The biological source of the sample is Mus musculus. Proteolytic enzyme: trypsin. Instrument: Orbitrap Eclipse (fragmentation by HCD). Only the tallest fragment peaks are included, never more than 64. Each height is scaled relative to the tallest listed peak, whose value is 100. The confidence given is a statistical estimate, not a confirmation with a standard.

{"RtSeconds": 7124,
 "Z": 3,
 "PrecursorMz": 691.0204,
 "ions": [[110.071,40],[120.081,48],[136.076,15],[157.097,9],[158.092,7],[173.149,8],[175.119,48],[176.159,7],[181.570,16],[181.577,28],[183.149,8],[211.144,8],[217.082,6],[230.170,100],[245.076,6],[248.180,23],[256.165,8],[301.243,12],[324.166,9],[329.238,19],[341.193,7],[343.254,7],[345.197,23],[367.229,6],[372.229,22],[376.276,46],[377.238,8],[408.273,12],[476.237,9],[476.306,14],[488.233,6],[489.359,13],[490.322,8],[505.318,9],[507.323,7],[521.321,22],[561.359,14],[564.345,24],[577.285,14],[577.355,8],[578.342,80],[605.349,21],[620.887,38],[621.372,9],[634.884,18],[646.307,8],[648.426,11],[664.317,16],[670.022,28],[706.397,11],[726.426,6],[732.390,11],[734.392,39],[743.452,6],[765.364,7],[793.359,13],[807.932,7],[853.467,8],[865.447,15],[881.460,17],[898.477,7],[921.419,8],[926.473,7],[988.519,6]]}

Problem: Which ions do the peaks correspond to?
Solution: 175.119 y1 +R, 743.452 y6, 372.229 y6^2, 329.238 b1 +(tmt)-V, 476.306 b2 +F, 605.349 b3 +E, 734.392 b4 +E, 881.460 b5 +F, 158.092 y1-NH3, 726.426 y6-NH3, 898.477 y8-NH3, 301.243 a1, 577.355 a3, 706.397 a4, 853.467 a5, 120.081 immonium F, 230.170 cleaved tag

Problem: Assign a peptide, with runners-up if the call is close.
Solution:
#1 (tmt)-VFEEFM(ox)QGDAEVLRR (secure, 99%)